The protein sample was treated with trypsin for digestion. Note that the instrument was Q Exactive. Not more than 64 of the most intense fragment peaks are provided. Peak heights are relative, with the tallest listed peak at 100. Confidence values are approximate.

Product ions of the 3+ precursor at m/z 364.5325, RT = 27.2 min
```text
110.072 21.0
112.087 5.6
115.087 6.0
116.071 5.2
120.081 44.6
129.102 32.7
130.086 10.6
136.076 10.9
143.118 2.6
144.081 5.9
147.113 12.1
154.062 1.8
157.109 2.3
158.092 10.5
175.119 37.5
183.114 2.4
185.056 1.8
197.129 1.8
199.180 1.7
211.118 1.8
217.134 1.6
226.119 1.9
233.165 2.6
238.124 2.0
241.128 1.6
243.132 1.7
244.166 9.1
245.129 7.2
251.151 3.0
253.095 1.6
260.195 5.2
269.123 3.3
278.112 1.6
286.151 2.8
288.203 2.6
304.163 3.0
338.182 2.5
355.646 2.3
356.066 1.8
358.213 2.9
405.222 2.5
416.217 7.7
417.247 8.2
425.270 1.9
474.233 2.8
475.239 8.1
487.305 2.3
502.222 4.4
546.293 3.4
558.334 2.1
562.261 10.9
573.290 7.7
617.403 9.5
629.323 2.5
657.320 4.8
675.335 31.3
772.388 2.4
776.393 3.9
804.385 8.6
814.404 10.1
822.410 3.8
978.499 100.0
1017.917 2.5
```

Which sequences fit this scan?
LFREELER
Certainty: 99%

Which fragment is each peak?
y1: 175.119
y2: 304.163
y3: 417.247
y6^2: 416.217
y7: 978.499
b4: 546.293
b5: 675.335
b5^2: 338.182
y1-H2O: 157.109
y1-NH3: 158.092
y2-H2O: 286.151
y5-H2O: 657.320
y6-NH3: 814.404
a2: 233.165
internal EL: 243.132
internal FREE: 562.261
immonium R-NH3: 112.087
immonium F: 120.081

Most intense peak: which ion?
Peak m/z 978.499 -> y7: the last 7 residues (FREELER), charge 1+.

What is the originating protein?
Uncharacterized protein LOC409713 isoform X1 (LOC409713, A0A7M7M1B6), residues 55 to 62.

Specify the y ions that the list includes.
y1, y2, y3, y6 and y7.

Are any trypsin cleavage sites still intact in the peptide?
The chain stayed uncut after R3, which makes 1.